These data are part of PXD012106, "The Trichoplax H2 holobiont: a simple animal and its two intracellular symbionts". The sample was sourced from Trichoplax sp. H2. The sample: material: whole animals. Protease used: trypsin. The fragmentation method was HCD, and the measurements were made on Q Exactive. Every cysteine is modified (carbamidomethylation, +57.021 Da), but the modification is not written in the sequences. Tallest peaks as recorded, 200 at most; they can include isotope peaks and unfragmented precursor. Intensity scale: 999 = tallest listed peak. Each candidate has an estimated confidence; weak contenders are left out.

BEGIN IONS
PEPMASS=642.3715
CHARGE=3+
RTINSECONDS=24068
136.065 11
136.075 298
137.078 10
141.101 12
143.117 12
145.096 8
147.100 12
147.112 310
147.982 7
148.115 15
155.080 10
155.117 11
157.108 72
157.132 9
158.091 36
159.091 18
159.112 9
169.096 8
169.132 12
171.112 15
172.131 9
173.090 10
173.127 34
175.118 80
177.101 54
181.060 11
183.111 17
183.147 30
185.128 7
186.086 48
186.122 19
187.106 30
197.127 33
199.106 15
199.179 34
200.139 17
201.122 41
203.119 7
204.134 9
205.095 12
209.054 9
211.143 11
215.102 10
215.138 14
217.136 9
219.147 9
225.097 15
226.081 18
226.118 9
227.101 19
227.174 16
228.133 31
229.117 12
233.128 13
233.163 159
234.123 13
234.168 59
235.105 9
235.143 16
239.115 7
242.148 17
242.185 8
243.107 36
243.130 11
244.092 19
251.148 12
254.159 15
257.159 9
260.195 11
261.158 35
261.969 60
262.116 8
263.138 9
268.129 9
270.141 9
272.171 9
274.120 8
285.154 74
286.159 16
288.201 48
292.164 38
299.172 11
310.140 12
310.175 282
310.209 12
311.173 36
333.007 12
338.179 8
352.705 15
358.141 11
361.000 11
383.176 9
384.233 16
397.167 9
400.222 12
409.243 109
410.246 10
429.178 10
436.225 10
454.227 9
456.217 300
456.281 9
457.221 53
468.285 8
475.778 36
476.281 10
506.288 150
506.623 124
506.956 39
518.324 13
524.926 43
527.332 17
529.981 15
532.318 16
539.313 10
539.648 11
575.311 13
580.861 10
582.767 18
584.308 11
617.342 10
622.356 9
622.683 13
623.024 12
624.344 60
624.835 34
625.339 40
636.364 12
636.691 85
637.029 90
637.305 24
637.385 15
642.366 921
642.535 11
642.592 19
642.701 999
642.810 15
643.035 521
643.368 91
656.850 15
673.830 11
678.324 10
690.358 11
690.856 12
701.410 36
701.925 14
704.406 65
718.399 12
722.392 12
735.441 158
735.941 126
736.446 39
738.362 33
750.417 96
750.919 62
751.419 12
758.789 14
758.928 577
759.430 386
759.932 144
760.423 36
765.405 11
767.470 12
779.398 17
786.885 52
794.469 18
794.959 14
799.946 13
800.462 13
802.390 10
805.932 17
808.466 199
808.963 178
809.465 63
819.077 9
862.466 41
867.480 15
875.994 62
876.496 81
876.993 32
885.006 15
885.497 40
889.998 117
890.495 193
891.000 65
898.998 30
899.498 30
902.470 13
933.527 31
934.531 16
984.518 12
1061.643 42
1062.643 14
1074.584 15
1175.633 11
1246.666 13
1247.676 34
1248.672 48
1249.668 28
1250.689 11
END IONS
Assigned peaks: y1 (147.112), y2 (310.175), y3 (409.243), y6 (765.405), y7 (862.466), y12²⁺ (735.441), y15²⁺ (885.006), b2 (254.159), b4 (456.217), b5 (584.308), b8²⁺ (475.778), b9²⁺ (532.318), b11²⁺ (637.385), b12²⁺ (701.410), b13²⁺ (758.928), b14²⁺ (808.466), b15²⁺ (889.998), y2-H2O (292.164), y15-H2O²⁺ (875.994), y15-NH3²⁺ (876.496), b8-NH3 (933.527), b13-NH3²⁺ (750.417), b14-NH3²⁺ (799.946), precursor-H2O³⁺ (636.364), precursor-NH3³⁺ (636.691), precursor³⁺ (642.366), internal PL-CO (183.147), internal DV-CO (187.106), internal PL (211.143), internal DV (215.102), internal VY-CO (235.143), internal LQ (242.148), internal QD (244.092), internal VY (263.138), internal PLQD (454.227), Y immonium (136.075), Y immonium M+1 (137.078), y1 M+1 (148.115), y3 M+1 (410.246), b4 M+1 (457.221), b8²⁺ M+1 (476.281), precursor-NH3³⁺ M+1 (637.029), precursor³⁺ M+1 (642.701), precursor³⁺ M+2 (643.035), precursor³⁺ M+3 (643.368), y12²⁺ M+1 (735.941), y12²⁺ M+2 (736.446), b13-NH3²⁺ M+1 (750.919), b13-NH3²⁺ M+2 (751.419), b13²⁺ M+1 (759.430), b13²⁺ M+2 (759.932), b14²⁺ M+1 (808.963), b14²⁺ M+2 (809.465), y15-NH3²⁺ M+1 (876.993), b15²⁺ M+1 (890.495), b15²⁺ M+2 (891.000), b8-NH3 M+1 (934.531)
Best match: RPSDKPLRLPLQDVYK [firm, 99%]
Molecular formula: C87H145N25O24; Theoretical neutral mass: 1924.0894 Da; Cleavages seen: 12 of 15